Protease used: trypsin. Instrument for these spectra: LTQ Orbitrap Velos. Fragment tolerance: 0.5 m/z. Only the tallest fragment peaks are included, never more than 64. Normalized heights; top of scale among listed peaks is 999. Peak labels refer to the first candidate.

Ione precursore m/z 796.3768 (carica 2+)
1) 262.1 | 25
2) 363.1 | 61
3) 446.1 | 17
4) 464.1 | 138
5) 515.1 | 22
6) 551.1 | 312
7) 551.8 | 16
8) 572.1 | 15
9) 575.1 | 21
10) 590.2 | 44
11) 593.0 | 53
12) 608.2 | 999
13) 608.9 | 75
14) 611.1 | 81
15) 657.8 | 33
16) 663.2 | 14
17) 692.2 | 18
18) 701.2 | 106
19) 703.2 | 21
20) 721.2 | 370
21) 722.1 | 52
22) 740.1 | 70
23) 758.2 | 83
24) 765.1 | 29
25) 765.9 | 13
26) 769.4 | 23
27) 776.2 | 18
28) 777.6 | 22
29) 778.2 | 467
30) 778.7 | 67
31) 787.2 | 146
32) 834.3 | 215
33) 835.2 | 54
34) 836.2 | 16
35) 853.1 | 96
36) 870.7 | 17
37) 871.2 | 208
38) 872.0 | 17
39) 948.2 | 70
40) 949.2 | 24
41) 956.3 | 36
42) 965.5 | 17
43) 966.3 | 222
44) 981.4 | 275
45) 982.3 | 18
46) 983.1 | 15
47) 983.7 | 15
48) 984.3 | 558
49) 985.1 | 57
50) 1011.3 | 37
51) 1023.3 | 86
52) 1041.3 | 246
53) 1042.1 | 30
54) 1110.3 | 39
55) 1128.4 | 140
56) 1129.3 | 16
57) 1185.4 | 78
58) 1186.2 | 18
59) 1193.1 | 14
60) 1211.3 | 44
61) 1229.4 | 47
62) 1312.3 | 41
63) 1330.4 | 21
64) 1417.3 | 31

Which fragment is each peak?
[(262.1, "y2"), (363.1, "y3"), (464.1, "y4"), (551.1, "y5"), (608.2, "y6"), (721.2, "y7"), (834.3, "y8"), (981.4, "y9"), (1185.4, "y11"), (657.8, "y12 2+"), (701.2, "y13 2+"), (611.1, "b6"), (758.2, "b7"), (871.2, "b8"), (984.3, "b9"), (1041.3, "b10"), (1229.4, "b12"), (1330.4, "b13"), (590.2, "y6-H2O"), (703.2, "y7-H2O"), (593.0, "b6-H2O"), (740.1, "b7-H2O"), (853.1, "b8-H2O"), (966.3, "b9-H2O"), (1023.3, "b10-H2O"), (1110.3, "b11-H2O"), (1211.3, "b12-H2O"), (956.3, "a9"), (1128.4, "b11 or y10"), (787.2, "parent-H2O 2+"), (722.1, "y7 isotope"), (835.2, "y8 isotope"), (982.3, "y9 isotope"), (985.1, "b9 isotope")]

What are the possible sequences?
{"SCSEGFFLIGSTTSR": 0.99}